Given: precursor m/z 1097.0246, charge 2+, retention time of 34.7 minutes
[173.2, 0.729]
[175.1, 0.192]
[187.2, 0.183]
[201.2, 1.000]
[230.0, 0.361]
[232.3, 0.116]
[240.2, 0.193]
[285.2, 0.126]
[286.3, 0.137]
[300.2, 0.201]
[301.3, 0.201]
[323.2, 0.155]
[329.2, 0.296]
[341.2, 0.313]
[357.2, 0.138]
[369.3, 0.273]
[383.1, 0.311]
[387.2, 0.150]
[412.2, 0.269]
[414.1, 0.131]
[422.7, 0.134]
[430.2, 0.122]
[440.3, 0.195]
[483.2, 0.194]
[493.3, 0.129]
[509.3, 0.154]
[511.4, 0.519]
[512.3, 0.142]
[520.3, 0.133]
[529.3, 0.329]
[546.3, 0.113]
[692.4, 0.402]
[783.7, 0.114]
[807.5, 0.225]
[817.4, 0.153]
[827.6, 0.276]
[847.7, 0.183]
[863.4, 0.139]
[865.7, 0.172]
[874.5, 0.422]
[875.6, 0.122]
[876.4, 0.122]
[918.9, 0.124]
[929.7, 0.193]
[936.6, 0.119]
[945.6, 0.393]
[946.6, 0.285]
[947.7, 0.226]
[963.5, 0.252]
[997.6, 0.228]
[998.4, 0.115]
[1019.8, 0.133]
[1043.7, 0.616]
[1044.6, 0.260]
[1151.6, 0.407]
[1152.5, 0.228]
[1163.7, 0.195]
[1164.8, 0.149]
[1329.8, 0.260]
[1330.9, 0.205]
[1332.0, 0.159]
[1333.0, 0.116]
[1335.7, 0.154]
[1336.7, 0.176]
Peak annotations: 383.1 y3 +HVK, 520.3 y4 +H, 692.4 y6 +AT, 807.5 y7 +D, 963.5 y9 +GV, 1163.7 y11 +AE, 1335.7 y13 +GD, 783.7 y15(2+) +DD, 201.2 b2 +TV, 300.2 b3 +V, 387.2 b4 +S, 529.3 b6 +AA, 369.3 b4-H2O, 440.3 b5-H2O, 511.4 b6-H2O, 173.2 a2, 430.2 a5, 512.3 b6-H2O iso1, 1164.8 y11 iso1
Leading candidate: TVVSAAVDDGDAEGVDATHHVK (99%)
PTMs: none | Monoisotopic mass: 2192.0346 Da | Explained intensity: 37% | Backbone bonds with an ion: 12 of 21 | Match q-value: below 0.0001 | Protein: UspA (MSMEI_4260, I7GBZ6) | Position in protein: 189-210 | Organism: Mycolicibacterium smegmatis

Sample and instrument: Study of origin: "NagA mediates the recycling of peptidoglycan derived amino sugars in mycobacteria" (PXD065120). The biological source of the sample is Mycolicibacterium smegmatis. Conditions of this sample: material: whole cells; medium: Middlebrook 7H9; time: mid-exponential phase (OD600 0.8); genotype: wild type. The digestion used trypsin. Instrument: Orbitrap Fusion. Fragment masses are of low resolution, good to about 0.5 m/z.